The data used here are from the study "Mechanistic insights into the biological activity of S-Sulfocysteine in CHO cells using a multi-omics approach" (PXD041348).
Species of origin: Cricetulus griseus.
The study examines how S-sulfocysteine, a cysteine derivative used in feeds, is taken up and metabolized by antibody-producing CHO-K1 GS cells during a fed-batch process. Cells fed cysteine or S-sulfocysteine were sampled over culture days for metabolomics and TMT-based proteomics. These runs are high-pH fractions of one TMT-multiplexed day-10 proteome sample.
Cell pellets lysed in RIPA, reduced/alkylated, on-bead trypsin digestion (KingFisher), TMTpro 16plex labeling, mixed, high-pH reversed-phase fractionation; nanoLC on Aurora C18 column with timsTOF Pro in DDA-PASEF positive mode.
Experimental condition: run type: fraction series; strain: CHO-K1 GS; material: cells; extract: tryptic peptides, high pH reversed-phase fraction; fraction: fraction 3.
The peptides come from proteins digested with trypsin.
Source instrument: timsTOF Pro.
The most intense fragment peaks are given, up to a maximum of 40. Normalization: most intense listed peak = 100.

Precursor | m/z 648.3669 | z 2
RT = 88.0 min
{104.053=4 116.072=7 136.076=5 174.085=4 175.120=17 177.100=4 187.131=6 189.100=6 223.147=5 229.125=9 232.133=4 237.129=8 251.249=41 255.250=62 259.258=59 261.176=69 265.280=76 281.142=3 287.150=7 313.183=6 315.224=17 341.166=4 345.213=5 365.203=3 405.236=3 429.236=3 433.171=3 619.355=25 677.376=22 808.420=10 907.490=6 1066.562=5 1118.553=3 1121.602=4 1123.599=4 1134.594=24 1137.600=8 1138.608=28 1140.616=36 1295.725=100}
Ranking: {"(+304.21)-GVTDMVITR": "fairly confident, 90%"}
Mods: a TMTpro tag on the N-terminus; Calculated monoisotopic mass: 1294.7240 Da; Mass error: -3.6 ppm; Cleavages seen: 4 of 8; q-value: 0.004; From protein: 2-oxoglutarate and iron-dependent oxygenase domain-containing protein 3 isoform X1 (Ogfod3, A0A9J7GA71); Species: Cricetulus griseus
Annotated peaks:
175.120  y1
619.355  y5
677.376  b4
808.420  b5
907.490  b6
1121.602  b8
1295.725  precursor
104.053  imm. M